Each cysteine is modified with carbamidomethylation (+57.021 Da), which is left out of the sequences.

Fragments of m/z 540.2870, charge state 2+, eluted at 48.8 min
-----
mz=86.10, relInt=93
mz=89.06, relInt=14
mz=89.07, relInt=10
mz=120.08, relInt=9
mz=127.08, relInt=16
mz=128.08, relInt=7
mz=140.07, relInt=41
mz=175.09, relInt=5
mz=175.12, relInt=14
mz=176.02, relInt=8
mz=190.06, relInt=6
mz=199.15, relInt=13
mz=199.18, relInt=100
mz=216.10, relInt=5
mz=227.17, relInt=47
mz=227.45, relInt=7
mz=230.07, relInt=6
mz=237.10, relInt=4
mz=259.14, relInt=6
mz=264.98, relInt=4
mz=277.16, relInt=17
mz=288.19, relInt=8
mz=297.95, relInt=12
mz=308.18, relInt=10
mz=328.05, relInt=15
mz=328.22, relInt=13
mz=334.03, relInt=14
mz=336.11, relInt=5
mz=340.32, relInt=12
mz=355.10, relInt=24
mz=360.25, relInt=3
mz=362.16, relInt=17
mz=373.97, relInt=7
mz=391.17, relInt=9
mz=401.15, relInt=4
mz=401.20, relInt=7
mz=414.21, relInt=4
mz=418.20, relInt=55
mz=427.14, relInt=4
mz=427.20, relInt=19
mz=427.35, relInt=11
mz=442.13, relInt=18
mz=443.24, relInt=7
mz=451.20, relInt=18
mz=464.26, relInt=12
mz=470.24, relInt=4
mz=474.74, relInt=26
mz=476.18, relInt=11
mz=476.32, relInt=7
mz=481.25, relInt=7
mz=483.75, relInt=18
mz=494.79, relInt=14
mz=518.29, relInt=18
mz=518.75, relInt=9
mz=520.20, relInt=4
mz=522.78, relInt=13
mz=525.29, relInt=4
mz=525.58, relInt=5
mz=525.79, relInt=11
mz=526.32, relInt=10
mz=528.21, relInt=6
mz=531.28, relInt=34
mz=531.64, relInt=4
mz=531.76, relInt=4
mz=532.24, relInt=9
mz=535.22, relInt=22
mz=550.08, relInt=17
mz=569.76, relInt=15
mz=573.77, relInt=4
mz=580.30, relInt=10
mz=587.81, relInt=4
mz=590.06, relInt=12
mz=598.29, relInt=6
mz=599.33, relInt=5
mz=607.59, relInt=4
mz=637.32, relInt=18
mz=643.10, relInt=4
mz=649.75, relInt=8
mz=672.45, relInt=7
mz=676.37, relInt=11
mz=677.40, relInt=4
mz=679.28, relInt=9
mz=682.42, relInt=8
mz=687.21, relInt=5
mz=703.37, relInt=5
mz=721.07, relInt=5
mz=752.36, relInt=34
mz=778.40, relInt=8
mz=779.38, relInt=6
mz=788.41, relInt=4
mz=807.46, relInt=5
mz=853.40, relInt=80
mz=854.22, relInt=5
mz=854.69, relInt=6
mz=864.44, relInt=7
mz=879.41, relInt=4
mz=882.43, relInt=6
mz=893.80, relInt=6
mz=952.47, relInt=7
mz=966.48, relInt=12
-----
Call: ILTDGYELR
Reliability: very likely, 90%
Elemental formula: C48H78N12O16 | Calculated mass: 1078.5659 Da | Mass error: -5.9 ppm | Explained intensity: 44% | Bond coverage: 6 of 8 | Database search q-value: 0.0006 | Protein: Cell division cycle 5-like protein (L484_024515, W9RI03) | Protein positions: 721-729
Fragment annotation: 86.10 [L/I immonium]; 175.12 [y1]; 199.18 [a2]; 227.17 [b2]; 328.22 [b3]; 418.20 [y7-H2O^2]; 427.20 [y7^2]; 443.24 [b4]; 474.74 [y8-H2O^2]; 483.75 [y8^2]; 531.28 [p-H2O^2]; 580.30 [y4]; 637.32 [y5]; 752.36 [y6]; 853.40 [y7]; 966.48 [y8]

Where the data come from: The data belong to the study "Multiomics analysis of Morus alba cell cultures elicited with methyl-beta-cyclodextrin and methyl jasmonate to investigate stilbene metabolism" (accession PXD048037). Taxonomy: Morus alba. Recorded for this sample: material: suspension culture cells; extract: total protein, phenol extraction, tryptic digest. Peptides were produced with trypsin as the protease. Acquisition details: instrument 6550 iFunnel Q-TOF LC/MS, fragmentation CID.